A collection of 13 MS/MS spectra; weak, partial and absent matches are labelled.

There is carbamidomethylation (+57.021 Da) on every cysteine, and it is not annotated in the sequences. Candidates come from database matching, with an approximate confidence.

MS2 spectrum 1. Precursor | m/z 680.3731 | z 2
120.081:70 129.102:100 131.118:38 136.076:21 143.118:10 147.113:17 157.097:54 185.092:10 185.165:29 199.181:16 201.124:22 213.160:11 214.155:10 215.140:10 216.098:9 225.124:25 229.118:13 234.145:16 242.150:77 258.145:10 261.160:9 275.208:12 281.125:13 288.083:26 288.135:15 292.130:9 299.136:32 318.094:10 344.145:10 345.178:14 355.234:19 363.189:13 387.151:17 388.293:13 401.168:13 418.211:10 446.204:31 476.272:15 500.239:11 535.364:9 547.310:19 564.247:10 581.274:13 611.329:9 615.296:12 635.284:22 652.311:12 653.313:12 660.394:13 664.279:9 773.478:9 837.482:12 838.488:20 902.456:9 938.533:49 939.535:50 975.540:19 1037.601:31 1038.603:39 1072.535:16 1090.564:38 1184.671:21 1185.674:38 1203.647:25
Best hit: (ac)-IIDDSLIALESK at M+1 (90%)
Peak labels:
mz,ion
129.10,y1-18
147.11,y1
234.15,y2
345.18,y3-18
363.19,y3
476.27,y4
547.31,y5
660.39,y6
773.48,y7
975.54,y9
1090.56,y10
1203.65,y11

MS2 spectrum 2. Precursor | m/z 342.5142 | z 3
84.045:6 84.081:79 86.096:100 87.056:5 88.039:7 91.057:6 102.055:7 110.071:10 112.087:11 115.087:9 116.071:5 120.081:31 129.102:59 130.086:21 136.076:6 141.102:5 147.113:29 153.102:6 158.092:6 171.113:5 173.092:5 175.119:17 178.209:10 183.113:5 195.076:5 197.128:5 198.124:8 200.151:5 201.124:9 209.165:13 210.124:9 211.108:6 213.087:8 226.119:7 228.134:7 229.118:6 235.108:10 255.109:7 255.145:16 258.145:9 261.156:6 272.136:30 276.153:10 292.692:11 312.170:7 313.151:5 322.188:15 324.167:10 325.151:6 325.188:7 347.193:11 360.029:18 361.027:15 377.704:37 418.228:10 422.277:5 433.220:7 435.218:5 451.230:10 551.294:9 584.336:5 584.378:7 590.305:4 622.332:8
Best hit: RN(deam)FREFR (99%)
Peak labels:
mz,ion
84.05,imm(E-18)
102.06,imm(E)
112.09,imm(R-17)
120.08,imm(F)
158.09,y1-17
175.12,y1
226.12,y3^2+
255.11,b2-17
272.14,b2
322.19,y2
377.70,y5^2+
433.22,y3-18
435.22,y6^2+
451.23,y3
590.31,y4-17

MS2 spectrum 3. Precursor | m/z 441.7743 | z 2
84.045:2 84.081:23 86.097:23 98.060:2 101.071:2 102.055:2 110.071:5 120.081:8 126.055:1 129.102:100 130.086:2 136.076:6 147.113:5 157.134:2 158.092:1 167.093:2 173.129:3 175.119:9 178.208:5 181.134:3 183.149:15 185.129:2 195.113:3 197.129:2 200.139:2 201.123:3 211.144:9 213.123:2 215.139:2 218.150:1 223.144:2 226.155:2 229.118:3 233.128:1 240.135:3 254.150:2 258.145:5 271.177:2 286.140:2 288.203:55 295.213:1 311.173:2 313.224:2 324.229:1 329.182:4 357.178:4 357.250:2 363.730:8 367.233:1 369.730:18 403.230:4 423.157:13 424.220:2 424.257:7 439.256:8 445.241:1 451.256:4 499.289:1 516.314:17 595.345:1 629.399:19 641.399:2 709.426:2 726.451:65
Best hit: (ac)-IPIIDLR at M+1 (90%)
Peak labels:
mz,ion
86.10,imm(L/I)
158.09,y1-17
175.12,y1
183.15,int(PI-28)
201.12,int(ID-28)
211.14,int(PI)
229.12,int(ID)
271.18,y2-17
288.20,y2
324.23,int(PII)
363.73,y6^2+
403.23,y3
439.26,int(PIID)
499.29,y4-17
516.31,y4
629.40,y5
709.43,y6-17
726.45,y6

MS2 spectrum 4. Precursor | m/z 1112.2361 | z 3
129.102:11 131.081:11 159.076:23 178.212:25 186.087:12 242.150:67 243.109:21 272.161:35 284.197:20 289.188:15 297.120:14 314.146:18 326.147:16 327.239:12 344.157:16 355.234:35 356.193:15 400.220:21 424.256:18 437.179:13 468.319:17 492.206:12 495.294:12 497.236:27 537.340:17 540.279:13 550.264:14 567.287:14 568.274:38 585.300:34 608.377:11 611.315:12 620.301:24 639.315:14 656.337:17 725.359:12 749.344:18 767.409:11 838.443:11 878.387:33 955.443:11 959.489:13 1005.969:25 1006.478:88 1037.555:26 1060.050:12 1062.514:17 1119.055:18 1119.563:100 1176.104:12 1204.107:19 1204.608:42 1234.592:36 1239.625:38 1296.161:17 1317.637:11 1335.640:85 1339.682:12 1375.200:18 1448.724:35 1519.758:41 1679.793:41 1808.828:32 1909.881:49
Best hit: SALQNAASIAGLLLTTECAITDIKEEKNTSGGG at M+1 (99%)
Peak labels:
mz,ion
131.08,a2
159.08,b2
186.09,int(NA)
242.15,int(LQ)
243.11,int(QN)
272.16,b3
284.20,int(GLL)
314.15,int(QNA)
344.16,int(NAAS)
355.23,int(IAGL)
356.19,int(LQN)
400.22,b4
492.21,y6
497.24,b5-17
567.29,b6-18
568.27,b6-17
585.30,b6
620.30,y7
639.32,b7-17
656.34,b7
725.36,b8-18
749.34,y8
838.44,b9-18
878.39,y9
955.44,y18^2+
1005.97,y19^2+
1006.48,y10
1062.51,y20^2+
1119.06,y21^2+
1119.56,y11
1204.11,y23^2+
1204.61,y23^2+ isotope
1234.59,y12
1239.63,y24^2+
1296.16,y25^2+
1317.64,y13-18
1335.64,y13
1339.68,y26^2+
1375.20,y27^2+
1448.72,y14
1519.76,y15
1679.79,y16
1808.83,y17
1909.88,y18

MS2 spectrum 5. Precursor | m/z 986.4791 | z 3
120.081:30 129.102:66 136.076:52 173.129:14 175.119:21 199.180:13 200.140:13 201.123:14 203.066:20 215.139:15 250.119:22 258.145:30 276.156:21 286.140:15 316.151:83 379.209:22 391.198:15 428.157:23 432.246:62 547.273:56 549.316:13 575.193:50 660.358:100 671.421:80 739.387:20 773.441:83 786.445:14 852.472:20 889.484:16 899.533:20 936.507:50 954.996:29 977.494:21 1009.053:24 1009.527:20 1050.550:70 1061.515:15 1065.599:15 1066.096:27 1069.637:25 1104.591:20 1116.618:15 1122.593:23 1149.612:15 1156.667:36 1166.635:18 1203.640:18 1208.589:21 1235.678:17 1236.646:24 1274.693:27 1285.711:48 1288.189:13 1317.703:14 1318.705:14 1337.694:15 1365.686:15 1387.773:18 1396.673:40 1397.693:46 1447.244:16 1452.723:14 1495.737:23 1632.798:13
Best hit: unassigned

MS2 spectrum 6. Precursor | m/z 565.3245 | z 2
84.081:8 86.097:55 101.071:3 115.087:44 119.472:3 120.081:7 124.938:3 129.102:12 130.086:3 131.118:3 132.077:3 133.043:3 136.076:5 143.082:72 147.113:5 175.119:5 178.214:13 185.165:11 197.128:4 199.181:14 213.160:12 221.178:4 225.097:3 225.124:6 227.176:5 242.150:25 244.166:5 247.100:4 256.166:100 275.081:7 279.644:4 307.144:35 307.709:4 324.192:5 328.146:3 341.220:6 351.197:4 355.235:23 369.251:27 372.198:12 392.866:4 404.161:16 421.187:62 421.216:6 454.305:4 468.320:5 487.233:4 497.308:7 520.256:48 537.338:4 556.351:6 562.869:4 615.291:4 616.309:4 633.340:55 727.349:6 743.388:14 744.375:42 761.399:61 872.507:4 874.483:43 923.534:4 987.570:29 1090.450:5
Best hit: (ac)-LLLN(deam)LVNCK (45%); or (ac)-LLLNLVNCK at M+1 (40%)
Deamidation and a 13C precursor both add about 1 Da.
Peak labels (best match):
mz,ion
84.08,imm(K-17)
86.10,imm(L/I)
129.10,y1-18
130.09,y1-17
133.04,imm(C(cam))
147.11,y1
307.14,y2
404.16,y3-17
421.19,y3
487.23,int(LVNC)
520.26,y4
616.31,y5-17
633.34,y5

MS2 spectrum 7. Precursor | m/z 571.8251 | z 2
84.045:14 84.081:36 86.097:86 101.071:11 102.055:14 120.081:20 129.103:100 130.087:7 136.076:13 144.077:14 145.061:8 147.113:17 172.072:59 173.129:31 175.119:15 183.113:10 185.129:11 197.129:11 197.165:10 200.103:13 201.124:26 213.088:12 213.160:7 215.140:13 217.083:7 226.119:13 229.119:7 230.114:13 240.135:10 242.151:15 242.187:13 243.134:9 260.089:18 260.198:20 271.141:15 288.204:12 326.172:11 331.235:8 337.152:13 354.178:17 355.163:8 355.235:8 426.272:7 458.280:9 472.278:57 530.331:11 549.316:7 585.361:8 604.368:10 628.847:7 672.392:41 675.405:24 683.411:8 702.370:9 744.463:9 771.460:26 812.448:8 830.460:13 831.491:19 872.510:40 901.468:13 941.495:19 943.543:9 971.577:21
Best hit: (ac)-QVTVSLPDIK at M+1 (55%); or (ac)-Q(deam)VTVSLPDIK (35%)
Deamidation and a 13C precursor both add about 1 Da.
Peak labels (best match):
mz,ion
84.05,imm(Q-17)
84.08,imm(K-17)
86.10,imm(L/I)
101.07,imm(Q)
129.10,y1-18
130.09,y1-17
147.11,y1
242.15,a2
242.19,y2-18
260.20,y2
326.17,int(LPD)
472.28,y4
585.36,y5
672.39,y6
771.46,y7
872.51,y8
971.58,y9

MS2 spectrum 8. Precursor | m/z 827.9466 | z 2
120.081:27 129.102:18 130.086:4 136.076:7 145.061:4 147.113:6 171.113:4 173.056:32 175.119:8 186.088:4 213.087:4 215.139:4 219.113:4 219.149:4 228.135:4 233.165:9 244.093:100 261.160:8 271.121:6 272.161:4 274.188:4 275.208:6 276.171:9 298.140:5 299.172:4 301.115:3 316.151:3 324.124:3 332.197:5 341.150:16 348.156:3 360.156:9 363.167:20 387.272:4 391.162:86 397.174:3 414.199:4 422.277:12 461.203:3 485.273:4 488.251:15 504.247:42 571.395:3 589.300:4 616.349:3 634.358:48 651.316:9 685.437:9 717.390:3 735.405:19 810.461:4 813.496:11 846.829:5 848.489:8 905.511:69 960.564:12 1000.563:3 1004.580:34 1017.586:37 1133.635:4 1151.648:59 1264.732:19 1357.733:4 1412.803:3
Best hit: (ac)-EAFIFVGITPDFKK at M+1 (99%)
Peak labels:
mz,ion
120.08,imm(F)
129.10,y1-18
130.09,y1-17
147.11,y1
272.16,int(GIT)
275.21,y2
332.20,int(AFI)
360.16,int(PDF)
422.28,y3
461.20,int(TPDF)
488.25,int(PDFK)
616.35,y5-18
634.36,y5
717.39,y6-18
735.41,y6
848.49,y7
905.51,y8
1004.58,y9
1133.64,y10-18
1151.65,y10
1264.73,y11

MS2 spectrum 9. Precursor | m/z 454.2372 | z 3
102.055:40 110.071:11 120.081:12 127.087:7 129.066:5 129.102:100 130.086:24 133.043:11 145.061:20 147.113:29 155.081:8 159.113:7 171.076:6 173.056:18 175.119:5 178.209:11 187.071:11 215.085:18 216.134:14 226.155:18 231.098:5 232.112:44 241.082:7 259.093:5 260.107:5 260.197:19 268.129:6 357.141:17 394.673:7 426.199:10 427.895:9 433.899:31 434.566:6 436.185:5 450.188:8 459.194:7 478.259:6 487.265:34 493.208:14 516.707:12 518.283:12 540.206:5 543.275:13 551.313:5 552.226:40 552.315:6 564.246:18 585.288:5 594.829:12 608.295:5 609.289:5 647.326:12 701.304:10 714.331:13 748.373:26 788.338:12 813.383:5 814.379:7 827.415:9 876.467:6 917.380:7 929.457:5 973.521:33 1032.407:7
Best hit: (ac)-ESKPKTEEELK at M+1 (90%)
Peak labels:
mz,ion
102.06,imm(E)
129.10,y1-18
130.09,y1-17
147.11,y1
231.10,a2
241.08,b2-18
259.09,b2
260.20,y2
478.26,y8-18^2+
487.27,y8^2+
518.28,y4
551.31,y9^2+
585.29,int(PKTEE)
594.83,y10^2+
647.33,y5
714.33,int(PKTEEE)
748.37,y6
876.47,y7
973.52,y8

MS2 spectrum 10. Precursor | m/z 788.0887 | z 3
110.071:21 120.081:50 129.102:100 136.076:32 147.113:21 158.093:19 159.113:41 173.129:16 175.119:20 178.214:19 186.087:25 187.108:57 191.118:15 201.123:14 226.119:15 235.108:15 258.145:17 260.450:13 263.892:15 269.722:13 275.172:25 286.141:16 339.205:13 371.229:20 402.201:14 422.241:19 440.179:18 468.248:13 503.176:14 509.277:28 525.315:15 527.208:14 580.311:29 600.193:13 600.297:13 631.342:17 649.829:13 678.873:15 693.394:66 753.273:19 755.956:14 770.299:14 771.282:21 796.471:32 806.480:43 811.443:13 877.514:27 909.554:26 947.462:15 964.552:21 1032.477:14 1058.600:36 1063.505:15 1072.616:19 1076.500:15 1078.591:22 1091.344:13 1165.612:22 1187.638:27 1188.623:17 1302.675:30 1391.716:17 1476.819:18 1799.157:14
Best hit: SVVGN(deam)DLLSPTLSNSAILASFGAK (95%)
Peak labels:
mz,ion
120.08,imm(F)
129.10,y1-18
147.11,y1
159.11,a2
187.11,b2
201.12,y2-17
258.15,y3-17
275.17,y3
286.14,int(SPT)
402.20,int(LSNS)
422.24,y4
509.28,y5
580.31,y6
600.30,int(PTLSNS)
631.34,y13-17^2+
693.39,y7
806.48,y8
877.51,y9
964.55,y10
1078.59,y11
1476.82,y15

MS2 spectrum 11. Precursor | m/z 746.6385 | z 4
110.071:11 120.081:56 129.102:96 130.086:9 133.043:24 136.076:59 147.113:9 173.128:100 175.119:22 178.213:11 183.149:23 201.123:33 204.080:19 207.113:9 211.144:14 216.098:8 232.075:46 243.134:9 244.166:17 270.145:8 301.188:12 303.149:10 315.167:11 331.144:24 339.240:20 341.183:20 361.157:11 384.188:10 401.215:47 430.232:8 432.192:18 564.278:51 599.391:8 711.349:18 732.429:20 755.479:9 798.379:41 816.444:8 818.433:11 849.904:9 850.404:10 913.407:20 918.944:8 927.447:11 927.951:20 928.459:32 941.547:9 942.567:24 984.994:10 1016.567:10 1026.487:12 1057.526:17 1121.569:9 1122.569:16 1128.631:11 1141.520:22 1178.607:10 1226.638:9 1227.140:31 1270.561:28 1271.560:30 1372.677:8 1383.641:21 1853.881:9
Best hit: SICAVPIKFIGVGEKIEDLDSFYPER at M+1 (99%)
Peak labels:
mz,ion
120.08,imm(F)
133.04,imm(C(cam))
136.08,imm(Y)
173.13,a2
175.12,y1
183.15,int(PI-28)
201.12,b2
204.08,int(CA-28)
211.14,int(PI)
232.08,int(CA)
243.13,int(IE)
315.17,int(GEK)
331.14,int(CAV)
339.24,int(PIK)
361.16,b3
384.19,y3-17
401.22,y3
432.19,b4
564.28,y4
599.39,int(PIKFI)
711.35,y5
798.38,y6
913.41,y7
918.94,y16-17^2+
927.45,y16^2+
927.95,y16^2+ isotope
928.46,y16^2+ 2nd isotope
1016.57,b9
1026.49,y8
1057.53,y18^2+
1121.57,y19^2+
1141.52,y9
1226.64,y21^2+
1227.14,y21^2+ isotope
1270.56,y10
1271.56,y10 isotope
1383.64,y11
1853.88,y16

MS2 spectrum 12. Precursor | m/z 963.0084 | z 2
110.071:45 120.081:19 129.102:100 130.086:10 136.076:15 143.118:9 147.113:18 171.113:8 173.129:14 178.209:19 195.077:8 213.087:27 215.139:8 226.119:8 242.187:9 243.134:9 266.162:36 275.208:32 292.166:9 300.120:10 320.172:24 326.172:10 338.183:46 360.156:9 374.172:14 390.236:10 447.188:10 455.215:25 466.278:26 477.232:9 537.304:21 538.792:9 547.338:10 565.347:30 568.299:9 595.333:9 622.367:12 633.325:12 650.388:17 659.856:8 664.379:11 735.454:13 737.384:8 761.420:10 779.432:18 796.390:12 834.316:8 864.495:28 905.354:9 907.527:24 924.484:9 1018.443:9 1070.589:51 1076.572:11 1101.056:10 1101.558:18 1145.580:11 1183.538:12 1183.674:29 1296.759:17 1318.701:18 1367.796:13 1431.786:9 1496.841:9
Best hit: unknown

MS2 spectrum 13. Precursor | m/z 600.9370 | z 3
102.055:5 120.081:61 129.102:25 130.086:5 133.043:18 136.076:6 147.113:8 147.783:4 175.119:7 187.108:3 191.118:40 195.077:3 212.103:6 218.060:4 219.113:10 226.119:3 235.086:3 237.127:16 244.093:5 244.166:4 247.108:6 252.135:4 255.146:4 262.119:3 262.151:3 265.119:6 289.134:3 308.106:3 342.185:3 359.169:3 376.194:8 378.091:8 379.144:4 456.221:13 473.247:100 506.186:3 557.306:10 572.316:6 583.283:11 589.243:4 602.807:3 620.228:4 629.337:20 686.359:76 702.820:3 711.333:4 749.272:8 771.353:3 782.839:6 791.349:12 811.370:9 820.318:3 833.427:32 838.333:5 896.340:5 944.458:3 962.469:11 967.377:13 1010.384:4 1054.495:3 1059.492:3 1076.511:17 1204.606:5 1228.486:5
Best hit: AFCGCKNEFGGVPNSR at M+1 (99%)
Peak labels:
mz,ion
102.06,imm(E)
120.08,imm(F)
133.04,imm(C(cam))
175.12,y1
191.12,a2
212.10,int(PN)
218.06,int(CG)
219.11,b2
237.13,y4^2+
244.09,int(NE)
262.12,int(FGG)
262.15,y2
289.13,int(CK)
308.11,int(FC)
359.17,y3-17
376.19,y3
378.09,int(CGC)
379.14,b3
456.22,y4-17
473.25,y4
506.19,int(CGCK)
572.32,y5
602.81,y11^2+
629.34,y6
686.36,y7
702.82,y13-17^2+
711.33,y13^2+
782.84,y14-17^2+
791.35,y14^2+
820.32,b7-18
833.43,y8
838.33,b7
944.46,y9-18
962.47,y9
967.38,b8
1059.49,y10-17
1076.51,y10
1204.61,y11
1228.49,b11

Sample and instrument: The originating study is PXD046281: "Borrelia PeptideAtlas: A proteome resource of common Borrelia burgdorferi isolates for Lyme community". Organism of origin: Borreliella burgdorferi.